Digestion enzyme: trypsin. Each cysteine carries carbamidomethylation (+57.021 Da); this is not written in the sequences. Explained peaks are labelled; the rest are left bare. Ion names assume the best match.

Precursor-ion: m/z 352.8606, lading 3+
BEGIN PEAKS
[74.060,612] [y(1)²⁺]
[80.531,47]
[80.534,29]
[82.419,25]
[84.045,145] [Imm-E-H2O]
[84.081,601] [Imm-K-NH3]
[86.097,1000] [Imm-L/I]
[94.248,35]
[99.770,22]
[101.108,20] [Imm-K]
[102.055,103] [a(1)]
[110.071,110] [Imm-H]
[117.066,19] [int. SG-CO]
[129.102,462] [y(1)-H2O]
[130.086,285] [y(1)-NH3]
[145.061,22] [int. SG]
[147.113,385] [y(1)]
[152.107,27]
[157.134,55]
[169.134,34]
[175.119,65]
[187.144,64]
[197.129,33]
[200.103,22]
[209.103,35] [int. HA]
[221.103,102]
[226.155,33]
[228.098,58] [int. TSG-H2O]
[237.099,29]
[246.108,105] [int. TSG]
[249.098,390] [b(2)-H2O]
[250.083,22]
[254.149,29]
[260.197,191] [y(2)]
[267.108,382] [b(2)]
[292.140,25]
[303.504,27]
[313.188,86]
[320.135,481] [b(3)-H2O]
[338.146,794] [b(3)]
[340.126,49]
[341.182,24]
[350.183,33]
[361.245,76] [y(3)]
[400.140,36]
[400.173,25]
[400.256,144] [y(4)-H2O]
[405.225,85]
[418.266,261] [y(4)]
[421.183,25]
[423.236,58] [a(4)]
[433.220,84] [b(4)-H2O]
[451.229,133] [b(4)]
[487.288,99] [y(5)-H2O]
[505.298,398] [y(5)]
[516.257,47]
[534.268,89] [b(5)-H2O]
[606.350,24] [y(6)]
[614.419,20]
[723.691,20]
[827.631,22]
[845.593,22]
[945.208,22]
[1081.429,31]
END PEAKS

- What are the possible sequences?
  EHALTSGTIK [99%]

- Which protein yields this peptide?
  Elongin-C (G4VL25), residues 40 to 49.

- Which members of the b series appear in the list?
  b2, b3 and b4.